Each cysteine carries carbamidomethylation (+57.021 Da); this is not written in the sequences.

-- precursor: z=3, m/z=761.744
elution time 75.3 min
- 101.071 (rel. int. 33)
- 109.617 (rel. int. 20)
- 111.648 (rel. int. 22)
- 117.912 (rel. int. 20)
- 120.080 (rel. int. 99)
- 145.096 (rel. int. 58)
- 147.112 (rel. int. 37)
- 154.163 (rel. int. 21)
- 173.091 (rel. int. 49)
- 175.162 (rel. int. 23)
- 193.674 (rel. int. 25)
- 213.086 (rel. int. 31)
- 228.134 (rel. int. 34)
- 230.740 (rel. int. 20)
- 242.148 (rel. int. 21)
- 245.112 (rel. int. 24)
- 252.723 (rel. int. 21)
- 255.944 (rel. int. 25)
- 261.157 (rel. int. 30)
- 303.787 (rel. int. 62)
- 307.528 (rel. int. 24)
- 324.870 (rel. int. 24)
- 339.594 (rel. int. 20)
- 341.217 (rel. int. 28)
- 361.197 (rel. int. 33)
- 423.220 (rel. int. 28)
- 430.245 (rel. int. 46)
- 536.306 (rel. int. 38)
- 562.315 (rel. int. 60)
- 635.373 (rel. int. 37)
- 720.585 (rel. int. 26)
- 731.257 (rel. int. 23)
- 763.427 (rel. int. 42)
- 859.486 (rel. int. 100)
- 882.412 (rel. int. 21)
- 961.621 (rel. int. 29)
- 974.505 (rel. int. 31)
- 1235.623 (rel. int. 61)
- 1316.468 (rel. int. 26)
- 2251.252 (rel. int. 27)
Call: TAPDPLLVQLFNDPTVTSLNK (prob. 0.90)
Mods: none
Theoretical neutral mass: 2282.2158 Da
Explained intensity: 59%
Protein match: Uncharacterized protein LOC116301037 (LOC116301037, A0A6P8IGJ0)
Residues: 31-51
Order not fixed by the main ion series: T1-A2, P3-L10, F11-N12, P14-V16, T17-L19
Ions assigned:
m/z 101.071: imm(Q)
m/z 120.080: imm(F)
m/z 145.096: a2
m/z 147.112: y1
m/z 173.091: b2
m/z 213.086: internal-PD
m/z 228.134: internal-VQ
m/z 242.148: a3
m/z 261.157: y2
m/z 341.217: internal-LVQ
m/z 423.220: internal-PDPL
m/z 430.245: y8(2+)
m/z 536.306: internal-PDPLL
m/z 562.315: y5
m/z 635.373: internal-PDPLLV
m/z 859.486: y8
m/z 974.505: y9
m/z 1235.623: y11

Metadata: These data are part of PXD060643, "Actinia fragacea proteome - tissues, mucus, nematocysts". The specimen is from Actinia fragacea. Experimental condition: extract: SDT buffer protein extract, trypsin digest. Digested with trypsin. The mass spectrometer used was Q Exactive HF, with HCD as the fragmentation method.